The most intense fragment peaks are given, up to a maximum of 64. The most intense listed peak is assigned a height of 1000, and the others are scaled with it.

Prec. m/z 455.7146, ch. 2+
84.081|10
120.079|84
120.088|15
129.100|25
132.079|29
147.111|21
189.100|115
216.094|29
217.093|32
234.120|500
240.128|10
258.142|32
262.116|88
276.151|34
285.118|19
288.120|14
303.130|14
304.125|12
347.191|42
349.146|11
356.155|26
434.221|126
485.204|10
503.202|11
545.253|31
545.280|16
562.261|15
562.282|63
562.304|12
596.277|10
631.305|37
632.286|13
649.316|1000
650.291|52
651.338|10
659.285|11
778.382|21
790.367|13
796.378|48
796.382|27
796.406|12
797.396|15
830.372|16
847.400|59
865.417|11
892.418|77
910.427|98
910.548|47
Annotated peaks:
y1: 147.111
y2: 276.151
y3: 347.191
y4: 434.221
y5: 562.282
y6: 649.316
y7: 796.382
b2: 262.116
b3: 349.146
y1-H2O: 129.100
y2-H2O: 258.142
y5-NH3: 545.253
y6-H2O: 631.305
y6-NH3: 632.286
y7-H2O: 778.382
a2: 234.120
SQS-H2O internal: 285.118
SQS internal: 303.130
immonium K-NH3: 84.081
immonium F: 120.079
First choice: (cam)-GFSQSAEK [0.85]
Modified residues: carbamidomethylation on the N-terminus | Molecular formula: C38H59N11O15 | Monoisotopic mass: 909.4192 Da | Mass error: -5.0 ppm | Bond coverage: 7 of 7 | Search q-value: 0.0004 | Observed mass: 909.415 Da

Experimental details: Experimental condition: organism: Helicobacter pylori. The digest was prepared with trypsin.